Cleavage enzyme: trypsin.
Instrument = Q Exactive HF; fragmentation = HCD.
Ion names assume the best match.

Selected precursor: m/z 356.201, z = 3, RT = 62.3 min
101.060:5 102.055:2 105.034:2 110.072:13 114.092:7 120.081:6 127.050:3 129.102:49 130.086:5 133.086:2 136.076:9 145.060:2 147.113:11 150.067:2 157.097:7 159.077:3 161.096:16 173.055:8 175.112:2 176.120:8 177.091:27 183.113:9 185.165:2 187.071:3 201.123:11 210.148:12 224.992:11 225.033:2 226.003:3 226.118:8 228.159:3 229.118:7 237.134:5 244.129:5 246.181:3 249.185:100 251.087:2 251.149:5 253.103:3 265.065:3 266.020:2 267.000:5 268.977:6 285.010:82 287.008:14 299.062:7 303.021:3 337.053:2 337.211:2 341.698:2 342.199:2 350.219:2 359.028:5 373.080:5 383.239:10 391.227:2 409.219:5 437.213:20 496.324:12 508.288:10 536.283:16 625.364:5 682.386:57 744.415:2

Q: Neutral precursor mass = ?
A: Mass (neutral) 1065.581 Da, computed as (m/z − 1.00728) × 3.

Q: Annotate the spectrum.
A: immonium E = 102.055, immonium H = 110.072, y1-H2O = 129.102, y1-NH3 = 130.086, y1 = 147.113, a2 = 201.123, b2 = 229.118, y2 = 246.181, y6(2+) = 341.698, int. LHV = 350.219, y3 = 383.239, y7(2+) = 391.227, int. GELH = 437.213, y4 = 496.324, y5 = 625.364, y6 = 682.386

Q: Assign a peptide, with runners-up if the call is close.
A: {"IDGVGELHVK": 0.99}

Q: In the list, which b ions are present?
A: b2.

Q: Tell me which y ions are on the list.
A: y1, y2, y3, y4, y5, y6 and y7.

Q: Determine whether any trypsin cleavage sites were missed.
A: No missed sites.